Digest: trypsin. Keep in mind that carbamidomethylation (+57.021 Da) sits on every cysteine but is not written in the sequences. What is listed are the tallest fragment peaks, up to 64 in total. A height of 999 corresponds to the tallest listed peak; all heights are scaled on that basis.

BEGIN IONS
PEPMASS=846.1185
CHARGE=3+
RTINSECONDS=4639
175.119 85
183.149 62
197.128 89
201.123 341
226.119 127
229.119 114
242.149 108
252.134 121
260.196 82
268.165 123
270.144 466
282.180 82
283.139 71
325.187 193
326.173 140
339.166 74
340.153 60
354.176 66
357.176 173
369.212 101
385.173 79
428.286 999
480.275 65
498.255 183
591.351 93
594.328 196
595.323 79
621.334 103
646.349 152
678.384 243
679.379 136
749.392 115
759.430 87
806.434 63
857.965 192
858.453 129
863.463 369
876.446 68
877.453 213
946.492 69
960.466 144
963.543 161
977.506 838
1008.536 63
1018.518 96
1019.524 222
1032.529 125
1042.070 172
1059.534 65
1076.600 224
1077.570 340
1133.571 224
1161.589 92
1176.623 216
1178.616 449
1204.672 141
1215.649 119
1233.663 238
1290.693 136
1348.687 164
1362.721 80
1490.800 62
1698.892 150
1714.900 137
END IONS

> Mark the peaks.
* 260.196 = y2
* 428.286 = y4
* 591.351 = y5
* 678.384 = y6
* 806.434 = y7
* 863.463 = y8
* 977.506 = y9
* 1290.693 = y12
* 1714.900 = y17
* 857.965 = y17++
* 229.119 = b2
* 326.173 = b3
* 498.255 = b5
* 960.466 = y9-NH3
* 1059.534 = y10-NH3
* 201.123 = a2
* 252.134 = int(PAT-H2O)
* 270.144 = int(PAT)
* 282.180 = int(LPA)
* 283.139 = int(PQG)
* 325.187 = int(PIN)
* 354.176 = int(PQGA)
* 594.328 = int(PATPIN)

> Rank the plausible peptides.
DLPATPINPQGAALTVNGQSYPAIK
Reliability: 99%

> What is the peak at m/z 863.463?
The m/z 863.463 peak is y8, meaning the last 8 residues (GQSYPAIK), charge 1+.